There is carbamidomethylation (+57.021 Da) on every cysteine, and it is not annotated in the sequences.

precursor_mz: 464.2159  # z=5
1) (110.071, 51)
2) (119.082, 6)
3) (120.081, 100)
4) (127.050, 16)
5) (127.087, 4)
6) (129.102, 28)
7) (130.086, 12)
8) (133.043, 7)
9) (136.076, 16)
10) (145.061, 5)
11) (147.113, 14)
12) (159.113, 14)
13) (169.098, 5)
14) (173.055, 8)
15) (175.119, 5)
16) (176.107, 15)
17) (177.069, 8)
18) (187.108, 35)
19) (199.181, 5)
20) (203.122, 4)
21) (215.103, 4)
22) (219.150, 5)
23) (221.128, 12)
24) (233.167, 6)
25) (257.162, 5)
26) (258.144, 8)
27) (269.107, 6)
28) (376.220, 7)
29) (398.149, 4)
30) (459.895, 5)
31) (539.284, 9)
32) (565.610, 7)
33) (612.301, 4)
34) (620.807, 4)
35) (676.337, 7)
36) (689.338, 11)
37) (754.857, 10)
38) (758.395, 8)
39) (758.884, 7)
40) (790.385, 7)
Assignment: DVFTCSVMHEALHNHYTQK (near certain)
Modified residues: only the fixed ones; Mass error: +0.7 ppm; Share of listed intensity explained: 73%; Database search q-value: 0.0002; Specificity: one end was not made by the enzyme; Order not shown by the fragments: D1-V2, F3-C5, S6-V7, E10-H13, T17-Q18
Interpreted peaks:
120.08 immonium F
110.07 immonium H
187.11 a2
129.10 y1-18
136.08 immonium Y
147.11 y1
130.09 y1-17
689.34 y11^2
754.86 y12^2
539.28 y4
258.14 y2-17
133.04 immonium C(cam)
376.22 y3
565.61 y14^3
790.39 y6
676.34 y5
269.11 int MH
257.16 y2-18
459.90 y11^3
620.81 y10^2
215.10 b2
398.15 int MHE

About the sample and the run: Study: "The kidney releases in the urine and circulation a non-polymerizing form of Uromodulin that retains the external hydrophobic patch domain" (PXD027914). Origin (species): Homo sapiens. Conditions of this sample: material: urine; method: Orbitrap Exploris 480, FAIMS 3 compensation voltages, 180 min gradient. The digest was prepared with trypsin. Frag. method: HCD.